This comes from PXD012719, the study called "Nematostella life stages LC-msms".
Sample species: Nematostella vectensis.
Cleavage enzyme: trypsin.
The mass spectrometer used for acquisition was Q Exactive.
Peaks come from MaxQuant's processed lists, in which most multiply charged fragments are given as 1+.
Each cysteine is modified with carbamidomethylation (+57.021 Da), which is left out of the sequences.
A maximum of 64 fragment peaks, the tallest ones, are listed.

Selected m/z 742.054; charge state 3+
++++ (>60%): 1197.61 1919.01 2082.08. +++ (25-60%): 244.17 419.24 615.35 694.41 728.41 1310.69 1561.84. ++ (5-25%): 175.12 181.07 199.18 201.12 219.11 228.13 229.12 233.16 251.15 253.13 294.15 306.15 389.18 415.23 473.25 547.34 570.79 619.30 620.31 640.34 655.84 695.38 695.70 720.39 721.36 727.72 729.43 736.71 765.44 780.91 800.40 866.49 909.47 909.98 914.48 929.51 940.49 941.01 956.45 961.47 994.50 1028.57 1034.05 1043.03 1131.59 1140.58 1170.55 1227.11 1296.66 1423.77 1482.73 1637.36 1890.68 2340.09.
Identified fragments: 175.12 (y1) | 419.24 (y3) | 547.34 (y4) | 694.41 (y5) | 765.44 (y6) | 1140.58 (y9) | 570.79 (y9 2+) | 1197.61 (y10) | 1310.69 (y11) | 655.84 (y11 2+) | 1423.77 (y12) | 780.91 (y13 2+) | 909.47 (y16 2+) | 1919.01 (y17) | 2082.08 (y18) | 306.15 (b2) | 914.48 (b8) | 1296.66 (b12) | 389.18 (b3-H2O) | 721.36 (b13-H2O 2+) | 219.11 (internal-AF) | 251.15 (internal-LH)
Best hit: (+43.01)-VYTSGLHLIGPDYAFKPFR (confidence 85%)
Mods: carbamylation on the N-terminus
Chemical formula: C106H154N26O27
Calculated mass: 2223.1477 Da
Bond coverage: 14 of 18
Source protein: Band 7 domain-containing protein (NEMVEDRAFT_v1g231988, A7RM36)
Residues: 2426-2444
Protein's organism: Nematostella vectensis
Neutral mass: 2223.140 Da